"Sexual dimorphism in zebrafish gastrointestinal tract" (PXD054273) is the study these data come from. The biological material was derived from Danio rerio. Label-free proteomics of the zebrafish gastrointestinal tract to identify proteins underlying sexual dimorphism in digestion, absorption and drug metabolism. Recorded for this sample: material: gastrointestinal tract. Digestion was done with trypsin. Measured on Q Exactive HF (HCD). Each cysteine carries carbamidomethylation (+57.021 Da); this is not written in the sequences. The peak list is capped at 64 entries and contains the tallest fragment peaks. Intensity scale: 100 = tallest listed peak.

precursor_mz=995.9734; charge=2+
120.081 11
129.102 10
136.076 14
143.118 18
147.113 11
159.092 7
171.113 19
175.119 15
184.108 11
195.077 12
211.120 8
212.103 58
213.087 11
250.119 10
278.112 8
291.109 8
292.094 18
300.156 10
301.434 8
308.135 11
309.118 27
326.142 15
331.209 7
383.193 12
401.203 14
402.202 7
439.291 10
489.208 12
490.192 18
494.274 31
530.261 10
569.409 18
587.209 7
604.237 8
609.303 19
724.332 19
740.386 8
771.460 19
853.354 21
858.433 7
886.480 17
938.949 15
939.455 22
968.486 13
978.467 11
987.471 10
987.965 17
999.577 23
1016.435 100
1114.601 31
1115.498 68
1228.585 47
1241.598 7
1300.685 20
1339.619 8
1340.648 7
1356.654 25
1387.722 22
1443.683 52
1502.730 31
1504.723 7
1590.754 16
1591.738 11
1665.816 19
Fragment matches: y1 +R at 175.12, y3 +GV at 331.21, y4 +Y at 494.27, y5 +D at 609.30, y6 +D at 724.33, y8 +YE at 1016.44, y9 +V at 1115.50, y10 +L at 1228.59, y11 +Q at 1356.65, y12 +S at 1443.68, y13 +F at 1590.75, b2 +GL at 171.11, b3 +E at 300.16, b4 +T at 401.20, y11-NH3 at 1339.62, b4-H2O at 383.19, b5-H2O at 530.26, b8-H2O at 858.43, a2 at 143.12, p-NH3^2 at 987.47, Imm-F at 120.08, Imm-Y at 136.08, p-NH3^2 iso1 at 987.97
Plausible peptides:
* GLETFSQLVYEDDYGVR [secure, 99%]
Mods: none
Chemical formula: C89H131N21O31
Monoisotopic mass: 1989.9320 Da
Precursor error: +0.1 ppm
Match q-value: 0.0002
Source protein: Beta-hexosaminidase (hexb, A0A8M2BJ34)
Location: 153-169
Species: Danio rerio
Observed mass: 1989.932 Da